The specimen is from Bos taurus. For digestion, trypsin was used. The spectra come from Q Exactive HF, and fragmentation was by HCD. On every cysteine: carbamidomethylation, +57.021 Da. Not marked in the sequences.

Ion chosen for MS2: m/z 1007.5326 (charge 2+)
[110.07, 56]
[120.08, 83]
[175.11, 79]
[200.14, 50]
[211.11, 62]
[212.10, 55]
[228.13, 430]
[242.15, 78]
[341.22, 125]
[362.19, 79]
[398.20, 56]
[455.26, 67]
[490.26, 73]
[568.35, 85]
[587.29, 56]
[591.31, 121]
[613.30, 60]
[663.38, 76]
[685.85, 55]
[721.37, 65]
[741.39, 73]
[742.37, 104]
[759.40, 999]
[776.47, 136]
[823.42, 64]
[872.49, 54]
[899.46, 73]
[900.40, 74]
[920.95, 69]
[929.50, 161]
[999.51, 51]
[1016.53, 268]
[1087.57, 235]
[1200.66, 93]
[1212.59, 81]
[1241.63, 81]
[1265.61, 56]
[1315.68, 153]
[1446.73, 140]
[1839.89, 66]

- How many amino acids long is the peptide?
  19 amino acid residues.

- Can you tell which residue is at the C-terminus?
  Lysine (K)

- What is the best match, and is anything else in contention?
  * VQLNLMDLASGIPATQSQK - secure, 99%

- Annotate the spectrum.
  a2	200.14
b2-NH3	211.11
b2	228.13
internal QL	242.15
b3	341.22
internal PATQ	398.20
b4	455.26
y4	490.26
b5	568.35
y5	591.31
y7-H2O	741.39
y7-NH3	742.37
y7	759.40
y8	872.49
y9	929.50
y10-NH3	999.51
y10	1016.53
y11	1087.57
y12	1200.66
y13	1315.68
y14	1446.73